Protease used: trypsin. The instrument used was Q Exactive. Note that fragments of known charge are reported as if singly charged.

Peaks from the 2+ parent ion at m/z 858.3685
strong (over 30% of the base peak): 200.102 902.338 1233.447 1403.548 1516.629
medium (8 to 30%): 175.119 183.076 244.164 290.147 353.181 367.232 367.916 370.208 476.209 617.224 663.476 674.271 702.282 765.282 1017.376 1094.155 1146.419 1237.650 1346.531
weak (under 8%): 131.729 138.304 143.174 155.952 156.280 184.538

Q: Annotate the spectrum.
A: [(175.119, "y1"), (290.147, "y2"), (476.209, "y4"), (765.282, "y6"), (902.338, "y7"), (1017.376, "y8"), (1146.419, "y9"), (1233.447, "y10"), (617.224, "y10++"), (1346.531, "y11"), (1403.548, "y12"), (702.282, "y12++"), (1516.629, "y13"), (200.102, "b2"), (370.208, "b4"), (183.076, "b2-NH3"), (353.181, "b4-NH3")]

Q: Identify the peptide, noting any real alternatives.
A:
1. AQLGISEDHC[Carbamidomethyl]EGEDR, probability 99%

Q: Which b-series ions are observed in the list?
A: b2 and b4.

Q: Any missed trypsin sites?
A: Count: 0.